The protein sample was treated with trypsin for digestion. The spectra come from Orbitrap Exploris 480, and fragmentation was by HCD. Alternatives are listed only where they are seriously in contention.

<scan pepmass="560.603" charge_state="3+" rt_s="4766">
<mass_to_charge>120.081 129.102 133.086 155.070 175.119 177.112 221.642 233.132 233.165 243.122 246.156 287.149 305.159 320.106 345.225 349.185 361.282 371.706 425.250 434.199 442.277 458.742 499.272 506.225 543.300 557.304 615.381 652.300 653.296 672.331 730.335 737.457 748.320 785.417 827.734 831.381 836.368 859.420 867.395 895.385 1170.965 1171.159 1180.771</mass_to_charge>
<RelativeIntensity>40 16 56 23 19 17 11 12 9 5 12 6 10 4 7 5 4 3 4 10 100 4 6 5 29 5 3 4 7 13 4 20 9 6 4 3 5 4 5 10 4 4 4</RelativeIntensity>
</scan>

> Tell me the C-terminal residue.
That is arginine (R).

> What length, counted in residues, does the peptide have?
Peptide length = 14 residues.

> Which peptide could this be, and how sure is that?
M[+15.9949]LEKDDFLDDPGLR
Assignment confidence: 0.99
Next best: nothing close

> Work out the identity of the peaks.
imm. F = 120.081; y1 = 175.119; y4^2 = 221.642; a2 = 233.132; y3 = 345.225; y4-NH3 = 425.250; y4 = 442.277; int(KDDF) = 506.225; y5 = 557.304; y6 = 672.331; b6 = 748.320; y7 = 785.417; a7 = 867.395; b7 = 895.385

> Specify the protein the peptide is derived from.
DNA-directed RNA polymerase III subunit RPC4 (POLR3D, P05423), residues 157 to 170.

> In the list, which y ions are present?
y1, y3, y4, y5, y6 and y7.

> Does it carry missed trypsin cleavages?
Number missed: 1, directly after K4.